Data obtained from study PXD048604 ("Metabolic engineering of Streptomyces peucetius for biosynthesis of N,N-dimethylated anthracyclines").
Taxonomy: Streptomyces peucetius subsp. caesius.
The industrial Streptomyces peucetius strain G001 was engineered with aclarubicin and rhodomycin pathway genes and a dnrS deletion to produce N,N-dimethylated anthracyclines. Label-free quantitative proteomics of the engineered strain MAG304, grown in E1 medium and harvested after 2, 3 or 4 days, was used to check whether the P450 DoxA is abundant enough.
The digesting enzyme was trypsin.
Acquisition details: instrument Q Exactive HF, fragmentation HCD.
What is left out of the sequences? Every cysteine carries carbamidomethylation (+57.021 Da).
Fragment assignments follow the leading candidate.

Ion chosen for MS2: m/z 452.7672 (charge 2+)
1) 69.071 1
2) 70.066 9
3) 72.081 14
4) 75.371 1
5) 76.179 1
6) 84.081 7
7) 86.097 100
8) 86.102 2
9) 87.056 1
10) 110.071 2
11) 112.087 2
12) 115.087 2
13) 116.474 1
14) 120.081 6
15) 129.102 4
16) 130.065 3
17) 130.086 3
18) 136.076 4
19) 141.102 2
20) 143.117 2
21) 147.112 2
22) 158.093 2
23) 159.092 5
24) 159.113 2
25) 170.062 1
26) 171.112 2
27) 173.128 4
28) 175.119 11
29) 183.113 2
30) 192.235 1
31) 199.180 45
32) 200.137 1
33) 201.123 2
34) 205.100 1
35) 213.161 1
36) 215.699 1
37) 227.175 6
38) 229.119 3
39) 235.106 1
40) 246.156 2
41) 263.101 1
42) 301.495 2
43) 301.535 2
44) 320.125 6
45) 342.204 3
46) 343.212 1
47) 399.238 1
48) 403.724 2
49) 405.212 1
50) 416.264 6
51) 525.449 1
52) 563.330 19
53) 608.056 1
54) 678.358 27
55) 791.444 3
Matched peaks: [(175.119, "y1"), (246.156, "y2"), (416.264, "y4"), (563.330, "y5"), (678.358, "y6"), (791.444, "y7"), (227.175, "b2"), (342.204, "b3"), (158.093, "y1-NH3"), (399.238, "y4-NH3"), (199.180, "a2"), (143.117, "int GI-CO"), (171.112, "int GI"), (201.123, "int ID-CO"), (229.119, "int ID"), (235.106, "int DF-CO"), (263.101, "int DF"), (320.125, "int DFG"), (86.097, "imm(L/I)"), (112.087, "imm(R-NH3)"), (120.081, "imm(F)")]
Best hit: LIDFGIAR [fair, 80%]; IIDFGIAR [speculative, 10%]; LLDFGIAR [speculative, 10%]
Leucine and isoleucine cannot be told apart here.
Precursor neutral mass: 903.520 Da